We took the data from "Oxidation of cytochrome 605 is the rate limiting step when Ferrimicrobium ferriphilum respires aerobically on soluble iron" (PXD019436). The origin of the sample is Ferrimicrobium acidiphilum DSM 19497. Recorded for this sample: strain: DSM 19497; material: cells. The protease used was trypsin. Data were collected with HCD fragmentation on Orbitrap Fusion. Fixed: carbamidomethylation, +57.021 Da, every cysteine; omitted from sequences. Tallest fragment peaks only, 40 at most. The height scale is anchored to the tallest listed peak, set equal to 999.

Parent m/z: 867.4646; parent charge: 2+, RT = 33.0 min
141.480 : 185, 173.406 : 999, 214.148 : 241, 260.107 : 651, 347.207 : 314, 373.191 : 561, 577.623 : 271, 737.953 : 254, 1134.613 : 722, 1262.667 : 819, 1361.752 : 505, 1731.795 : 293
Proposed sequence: CVIVQGSTSSIGVVTAR (90%)
Modifications: only the fixed ones | Calculated monoisotopic mass: 1732.9142 Da | Error: +0.3 ppm | Explained intensity: 61% | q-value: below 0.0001 | Protein: DUF5666 domain-containing protein (FEAC_27730, A0A0D8FQR7) | Protein positions: 207-223 | Precursor neutral mass: 1732.915 Da
Matched peaks: 347.207 [y3], 1134.613 [y12], 1262.667 [y13], 1361.752 [y14], 260.107 [b2], 373.191 [b3]